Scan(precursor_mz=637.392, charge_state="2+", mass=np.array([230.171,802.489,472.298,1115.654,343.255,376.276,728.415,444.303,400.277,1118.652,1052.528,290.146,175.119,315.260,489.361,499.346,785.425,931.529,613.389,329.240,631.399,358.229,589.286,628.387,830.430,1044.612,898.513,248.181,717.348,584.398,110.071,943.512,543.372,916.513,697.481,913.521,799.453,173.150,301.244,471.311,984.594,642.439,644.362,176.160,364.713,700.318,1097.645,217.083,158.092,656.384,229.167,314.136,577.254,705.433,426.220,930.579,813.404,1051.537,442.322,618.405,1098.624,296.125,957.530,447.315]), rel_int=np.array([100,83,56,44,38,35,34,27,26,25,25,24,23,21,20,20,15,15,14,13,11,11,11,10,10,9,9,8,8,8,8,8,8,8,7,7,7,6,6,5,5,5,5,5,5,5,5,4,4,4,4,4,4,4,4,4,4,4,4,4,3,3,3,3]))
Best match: [TMT6plex]-LEPSELK[TMT6plex]
Confidence in the match: 98%
Elemental formula: C52[13C]8H102N10[15N]2O17
Monoisotopic mass: 1272.7695 Da
Explained intensity: 50%
Cleavages seen: 6 of 6
Protein match: Serine/arginine repetitive matrix 2 (SRRM2, A0A8C0T621)
Position in protein: 1152-1158
Order taken from the database: none
Fragment assignments: 376.276 y1, 489.361 y2, 618.405 y3, 705.433 y4, 802.489 y5, 931.529 y6, 343.255 b1, 472.298 b2, 656.384 b4, 785.425 b5, 898.513 b6, 913.521 y6-18, 315.260 a1, 444.303 a2, 628.387 p-18(2+), 296.125 int(EPS-18), 314.136 int(EPS), 230.171 intact tag

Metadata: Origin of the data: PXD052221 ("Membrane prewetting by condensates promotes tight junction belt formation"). Source species: Canis lupus familiaris. Protease used: trypsin. The mass spectrometer used for acquisition was Orbitrap Fusion Lumos.